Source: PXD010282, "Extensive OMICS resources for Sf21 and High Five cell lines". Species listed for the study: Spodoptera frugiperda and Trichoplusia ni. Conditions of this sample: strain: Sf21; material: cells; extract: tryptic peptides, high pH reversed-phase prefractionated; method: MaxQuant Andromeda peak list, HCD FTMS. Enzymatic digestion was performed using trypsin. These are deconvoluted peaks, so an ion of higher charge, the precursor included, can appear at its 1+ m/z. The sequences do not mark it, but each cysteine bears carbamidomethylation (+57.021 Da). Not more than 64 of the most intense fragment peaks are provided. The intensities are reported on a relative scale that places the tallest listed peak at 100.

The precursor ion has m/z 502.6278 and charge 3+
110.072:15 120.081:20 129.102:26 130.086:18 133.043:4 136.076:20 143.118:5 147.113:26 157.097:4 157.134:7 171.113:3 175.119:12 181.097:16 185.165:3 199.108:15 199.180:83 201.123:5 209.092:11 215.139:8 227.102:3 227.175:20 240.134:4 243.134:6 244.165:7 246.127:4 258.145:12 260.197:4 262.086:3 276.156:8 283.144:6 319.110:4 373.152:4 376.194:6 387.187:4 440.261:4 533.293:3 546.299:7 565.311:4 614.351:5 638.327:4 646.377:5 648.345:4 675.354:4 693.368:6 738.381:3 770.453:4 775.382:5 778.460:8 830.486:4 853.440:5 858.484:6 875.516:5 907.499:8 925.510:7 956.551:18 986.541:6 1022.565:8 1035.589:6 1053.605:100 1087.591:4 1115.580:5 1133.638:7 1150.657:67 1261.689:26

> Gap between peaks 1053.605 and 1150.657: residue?
A residue mass of 97.053, that of proline (P), matches the observed gap of 97.052.

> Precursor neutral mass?
The expression (m/z − 1.00728) × 3 evaluates to 1504.862 Da.

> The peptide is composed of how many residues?
13 residues long.

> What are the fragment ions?
147.113 [y1 +K], 276.156 [y2 +E], 614.351 [y5 +PLQ], 770.453 [y6 +R], 956.551 [y8 +SV], 1053.605 [y9 +P], 1150.657 [y10 +P], 227.175 [b2 +LI], 129.102 [y1-H2O], 130.086 [y1-NH3], 258.145 [y2-H2O], 387.187 [y3-NH3], 1035.589 [y9-H2O], 1133.638 [y10-NH3], 1261.689 [y11-H2O], 199.180 [a2], 199.108 [internal-EP-CO], 209.092 [internal-EP-H2O], 215.139 [internal-IE-CO], 227.102 [internal-EP], 243.134 [internal-IE], 440.261 [internal-PSVR]

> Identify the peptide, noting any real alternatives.
* LIEPPSVRPLQEK (99%)

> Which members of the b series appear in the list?
b2.

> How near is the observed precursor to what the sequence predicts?
We calculate m/z 502.6277, so the error is +0.2 ppm.